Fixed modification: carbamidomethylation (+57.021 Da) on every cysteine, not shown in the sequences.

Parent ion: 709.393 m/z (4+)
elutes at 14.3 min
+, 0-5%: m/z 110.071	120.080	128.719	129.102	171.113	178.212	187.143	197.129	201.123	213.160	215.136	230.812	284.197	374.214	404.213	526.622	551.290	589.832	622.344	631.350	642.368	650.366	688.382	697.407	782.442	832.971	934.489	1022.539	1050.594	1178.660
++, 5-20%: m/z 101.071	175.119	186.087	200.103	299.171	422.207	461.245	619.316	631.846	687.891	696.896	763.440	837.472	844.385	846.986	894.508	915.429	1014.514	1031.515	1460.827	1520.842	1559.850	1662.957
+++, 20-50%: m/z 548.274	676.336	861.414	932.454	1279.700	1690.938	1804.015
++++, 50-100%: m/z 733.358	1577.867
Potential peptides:
1) LDGHKVLSSLQTIQGLLVAQGGASSQAR, 0.99
Formula: C121H208N38O40 | Matched intensity: 91% | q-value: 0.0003 | Measured neutral mass: 2833.543 Da
Fragment assignments:
ion	m/z
imm. Q	101.071
imm. H	110.071
internal GL	171.113
y1	175.119
internal QG	186.087
internal TI-CO	187.143
internal TI-H2O	197.129
internal AQ	200.103
a2	201.123
internal VL	213.160
internal TI	215.136
internal GLL	284.197
internal IQG	299.171
y3	374.214
y9-H2O++	422.207
y4	461.245
b15+++	526.622
y5	548.274
b5	551.290
b11++	589.832
y6	619.316
b12-H2O++	631.350
b12-NH3++	631.846
b6	650.366
y7	676.336
b13-H2O++	687.891
b13-NH3++	688.382
b13++	696.896
y8	733.358
b7	763.440
b16-NH3++	837.472
y9-NH3	844.385
y9	861.414
y10-NH3	915.429
y10	932.454
y11-NH3	1014.514
y11	1031.515
b10	1050.594
b11	1178.660
b12	1279.700
b14	1520.842
b15-H2O	1559.850
b15	1577.867
a16	1662.957
b16	1690.938
b17	1804.015

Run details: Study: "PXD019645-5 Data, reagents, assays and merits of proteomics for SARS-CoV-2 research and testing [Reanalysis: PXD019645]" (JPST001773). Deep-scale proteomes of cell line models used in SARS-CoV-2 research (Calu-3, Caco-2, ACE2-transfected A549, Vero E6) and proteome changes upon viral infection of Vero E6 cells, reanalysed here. The digest was prepared with trypsin. Instrument | Orbitrap Fusion Lumos.